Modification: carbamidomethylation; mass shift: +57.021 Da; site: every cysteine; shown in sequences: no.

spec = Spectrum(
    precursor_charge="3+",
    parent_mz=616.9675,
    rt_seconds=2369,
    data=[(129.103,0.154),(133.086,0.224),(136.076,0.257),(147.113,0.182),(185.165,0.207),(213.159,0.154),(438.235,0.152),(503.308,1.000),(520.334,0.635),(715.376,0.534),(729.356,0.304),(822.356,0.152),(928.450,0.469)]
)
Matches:
1. VFLM[Oxidation]GEEVAQYQGAYK (prob. 90%)
Modifications: oxidation on M4
Formula: C84H125N19O26S
Mass error: +2.3 ppm
Intensity explained: 34%
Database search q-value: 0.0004
Protein's organism: Caulobacter vibrioides
Neutral mass: 1847.881 Da
Order not fixed by the main ion series: V1-V8, A9-Q10, Y11-Q12, G13-Y15
Peak labels:
129.103 y1-H2O
136.076 immonium Y
147.113 y1
438.235 y4
729.356 y6
928.450 y8

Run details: Sampled organism(s): Caulobacter vibrioides. Sample details: strain: NA1000 derivative; material: cells; extract: anti-FLAG co-immunoprecipitation after formaldehyde crosslinking. The proteins were cleaved with trypsin. MS2 spectra: HCD, acquired on Q Exactive Plus.